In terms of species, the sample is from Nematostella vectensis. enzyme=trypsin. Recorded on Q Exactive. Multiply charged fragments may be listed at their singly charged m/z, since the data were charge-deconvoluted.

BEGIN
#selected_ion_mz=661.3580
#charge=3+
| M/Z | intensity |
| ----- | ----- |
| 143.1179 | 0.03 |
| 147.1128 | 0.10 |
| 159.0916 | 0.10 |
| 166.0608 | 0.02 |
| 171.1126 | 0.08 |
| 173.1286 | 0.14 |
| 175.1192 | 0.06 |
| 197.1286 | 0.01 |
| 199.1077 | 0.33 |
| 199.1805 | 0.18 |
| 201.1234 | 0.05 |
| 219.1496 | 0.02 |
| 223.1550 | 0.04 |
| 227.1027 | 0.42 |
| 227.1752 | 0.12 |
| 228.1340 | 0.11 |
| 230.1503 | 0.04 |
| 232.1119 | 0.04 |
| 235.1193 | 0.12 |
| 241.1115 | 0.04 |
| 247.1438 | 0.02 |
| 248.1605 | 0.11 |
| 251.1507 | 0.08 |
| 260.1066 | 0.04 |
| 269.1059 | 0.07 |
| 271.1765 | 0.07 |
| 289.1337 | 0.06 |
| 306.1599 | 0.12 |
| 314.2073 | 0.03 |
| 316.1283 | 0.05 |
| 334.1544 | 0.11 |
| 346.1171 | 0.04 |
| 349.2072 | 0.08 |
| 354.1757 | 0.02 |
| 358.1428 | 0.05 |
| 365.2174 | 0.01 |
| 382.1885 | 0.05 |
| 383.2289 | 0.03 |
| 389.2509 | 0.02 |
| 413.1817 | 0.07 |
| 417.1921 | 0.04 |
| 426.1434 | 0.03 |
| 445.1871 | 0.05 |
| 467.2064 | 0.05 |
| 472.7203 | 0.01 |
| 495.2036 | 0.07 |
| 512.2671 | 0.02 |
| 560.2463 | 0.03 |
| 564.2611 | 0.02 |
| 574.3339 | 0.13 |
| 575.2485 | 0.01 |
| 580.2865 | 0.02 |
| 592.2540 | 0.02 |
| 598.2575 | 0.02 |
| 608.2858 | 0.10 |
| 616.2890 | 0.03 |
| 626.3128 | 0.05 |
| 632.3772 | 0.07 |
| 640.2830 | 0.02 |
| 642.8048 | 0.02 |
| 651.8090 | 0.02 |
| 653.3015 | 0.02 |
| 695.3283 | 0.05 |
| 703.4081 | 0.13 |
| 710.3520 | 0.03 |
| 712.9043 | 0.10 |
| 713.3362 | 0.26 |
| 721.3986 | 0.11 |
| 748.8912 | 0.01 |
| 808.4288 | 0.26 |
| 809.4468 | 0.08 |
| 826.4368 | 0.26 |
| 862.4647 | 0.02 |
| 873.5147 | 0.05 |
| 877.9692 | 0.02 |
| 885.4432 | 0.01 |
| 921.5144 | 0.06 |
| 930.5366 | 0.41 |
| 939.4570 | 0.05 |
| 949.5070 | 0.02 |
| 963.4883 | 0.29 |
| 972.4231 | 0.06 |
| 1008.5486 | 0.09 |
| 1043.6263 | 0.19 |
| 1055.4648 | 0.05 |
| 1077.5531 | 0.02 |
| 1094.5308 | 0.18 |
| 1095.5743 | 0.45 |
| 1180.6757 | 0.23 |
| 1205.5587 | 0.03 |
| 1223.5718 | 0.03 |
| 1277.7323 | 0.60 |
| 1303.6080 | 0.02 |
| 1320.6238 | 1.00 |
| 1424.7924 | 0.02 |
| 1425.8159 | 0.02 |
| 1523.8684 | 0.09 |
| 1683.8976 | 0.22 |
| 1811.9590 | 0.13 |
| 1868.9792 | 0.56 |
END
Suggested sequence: IGGAC(+57.02)VFPHIGGIAGSVITR
Assignment confidence: very strong, 99%
Modified residues: carbamidomethylation on C5 | Formula: C88H144N26O24S | Error: -2.3 ppm | Bonds covered: 15 of 19 | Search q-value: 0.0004 | Organism: Nematostella vectensis | Precursor neutral mass: 1981.052 Da | Residues whose order the peaks leave open: G12-I13, G15-V17, I18-T19
What each peak is:
143.1179,a2+
171.1126,b2+
175.1192,y1+
228.1340,b3+
314.2073,int VIT
346.1171,int GGAC(+57.02)
382.1885,int FPH
389.2509,y3+
632.3772,y6+
703.4081,y7+
712.9043,y14++
873.5147,y9+
877.9692,y17++
930.5366,y10+
939.4570,b9+
1043.6263,y11+
1180.6757,y12+
1277.7323,y13+
1424.7924,y14+
1523.8684,y15+
1683.8976,y16+
1811.9590,y18+
1868.9792,y19+